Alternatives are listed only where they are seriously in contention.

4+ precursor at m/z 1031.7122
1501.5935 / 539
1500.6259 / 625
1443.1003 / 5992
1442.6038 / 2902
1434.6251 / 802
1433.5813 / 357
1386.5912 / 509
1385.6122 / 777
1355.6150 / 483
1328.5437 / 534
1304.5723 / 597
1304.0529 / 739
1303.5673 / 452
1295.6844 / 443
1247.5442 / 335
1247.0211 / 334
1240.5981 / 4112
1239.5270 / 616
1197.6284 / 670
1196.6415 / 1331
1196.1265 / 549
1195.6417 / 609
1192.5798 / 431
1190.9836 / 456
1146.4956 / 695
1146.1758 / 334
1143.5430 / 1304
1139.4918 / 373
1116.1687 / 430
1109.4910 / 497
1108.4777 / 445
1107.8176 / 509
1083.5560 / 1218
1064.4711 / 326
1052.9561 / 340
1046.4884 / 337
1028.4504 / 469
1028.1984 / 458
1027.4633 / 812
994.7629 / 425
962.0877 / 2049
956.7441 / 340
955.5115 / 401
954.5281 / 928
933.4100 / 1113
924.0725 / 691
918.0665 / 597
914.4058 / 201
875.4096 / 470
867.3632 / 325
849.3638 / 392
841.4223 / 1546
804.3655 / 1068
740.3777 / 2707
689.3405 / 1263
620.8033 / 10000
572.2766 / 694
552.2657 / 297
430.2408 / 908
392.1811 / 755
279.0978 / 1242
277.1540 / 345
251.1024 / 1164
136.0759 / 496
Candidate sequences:
* DYLLC(+57.02)DYNRDGDSYRSPWSNKYDPPLEDGAMPSAR	good
Modifications: carbamidomethylation on C5; Formula: C178H259N49O61S2; Calculated monoisotopic mass: 4122.8112 Da; Explained intensity: 62%; Protein match: F-actin-capping protein subunit beta (CAPZB, P47756); Position in protein: 58-92; Organism: Homo sapiens
Labelled peaks: y4 at 430.2408, y7 at 689.3405, y8 at 804.3655, y9 at 933.4100, y10 at 1046.4884, y11 at 1143.5430, y11++ at 572.2766, y12 at 1240.5981, y12++ at 620.8033, y13 at 1355.6150, y23+++ at 875.4096, b2 at 279.0978, b3 at 392.1811, b10 at 1328.5437, b20++ at 1239.5270, b21++ at 1303.5673, b23++ at 1442.6038, b23+++ at 962.0877, b26+++ at 1064.4711, a2 at 251.1024, precursor-NH3++++ at 1027.4633, int. YL at 277.1540, int. PPLED at 552.2657, immonium Y at 136.0759, b23++ isotope at 1443.1003

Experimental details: Sample: Homo sapiens. Experimental condition: extract: whole proteome; method: triplex SILAC (light/medium/heavy), basic reversed-phase fractionation, Q Exactive; silac mix: light DMSO, medium lenalidomide 1 uM, heavy lenalidomide 10 uM; fraction: 06. The protein sample was treated with trypsin for digestion. Fragment ions were generated by HCD.